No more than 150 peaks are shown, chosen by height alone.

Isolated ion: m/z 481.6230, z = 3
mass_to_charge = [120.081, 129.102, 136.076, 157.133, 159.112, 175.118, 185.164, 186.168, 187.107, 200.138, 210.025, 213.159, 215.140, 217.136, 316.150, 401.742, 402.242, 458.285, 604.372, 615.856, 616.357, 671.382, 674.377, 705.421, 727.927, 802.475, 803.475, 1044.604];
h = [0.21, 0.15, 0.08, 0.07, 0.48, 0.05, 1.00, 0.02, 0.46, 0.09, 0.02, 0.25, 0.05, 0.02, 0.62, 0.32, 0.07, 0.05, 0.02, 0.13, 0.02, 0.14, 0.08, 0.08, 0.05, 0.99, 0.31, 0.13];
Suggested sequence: LVSVELPTTISRK
Assignment confidence: 99%
Theoretical neutral mass: 1441.8504 Da
Precursor error: -2.3 ppm
Share of listed intensity explained: 86%
Cleavages seen: 6 of 12
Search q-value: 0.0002
Protein match: Elongation factor P (efp, Q88LS0)
Location: 122-134
Order not fixed by the main ion series: L1-V2, S3-V4, T9-K13
Fragment matches:
* 604.37 = y5
* 705.42 = y6 +T
* 802.48 = y7 +P
* 401.74 = y7++
* 458.29 = y8++ +L
* 1044.60 = y9 +E
* 615.86 = y11++ +SV
* 213.16 = b2 +LV
* 129.10 = y1-H2O
* 185.16 = a2
* 159.11 = int VS-CO
* 187.11 = int VS
* 215.14 = int TI
* 316.15 = int SVE
* 186.17 = a2 isotope
* 402.24 = y7++ isotope
* 616.36 = y11++ isotope
* 803.48 = y7 isotope

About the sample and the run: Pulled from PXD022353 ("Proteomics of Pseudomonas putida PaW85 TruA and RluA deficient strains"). Sample origin: Pseudomonas putida KT2440. Cleavage enzyme: trypsin. Measured on LTQ Orbitrap XL.